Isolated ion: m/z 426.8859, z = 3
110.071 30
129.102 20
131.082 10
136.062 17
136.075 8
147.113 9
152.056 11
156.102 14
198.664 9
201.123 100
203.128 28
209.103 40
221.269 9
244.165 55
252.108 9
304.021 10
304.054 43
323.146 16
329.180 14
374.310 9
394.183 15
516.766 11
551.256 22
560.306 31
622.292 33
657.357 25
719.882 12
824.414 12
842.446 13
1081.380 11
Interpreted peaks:
y1	147.113
y2	244.165
y6	560.306
y7	657.357
y7++	329.180
y9	842.446
b5	551.256
b6	622.292
y1-H2O	129.102
y9-H2O	824.414
y11-H2O++	516.766
a2	201.123
int AH	209.103
int HN	252.108
int AHN	323.146
int AHNA	394.183
immonium H	110.071
Best hit: DIAHNAPSGATPK (99%)
Chemical formula: C54H87N17O19 | Calculated monoisotopic mass: 1277.6364 Da | Precursor error: -0.4 ppm | Intensity explained: 70% | Bond coverage: 6 of 12 | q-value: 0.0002 | Protein match: Phosphatidylethanolamine-binding protein (TGME49_290300, S8EX43) | Species: Toxoplasma gondii

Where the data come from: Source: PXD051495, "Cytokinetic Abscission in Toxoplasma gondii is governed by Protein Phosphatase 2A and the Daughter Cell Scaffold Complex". Organism of origin: Toxoplasma gondii. The peptides come from proteins digested with trypsin. Spectra from Q Exactive HF.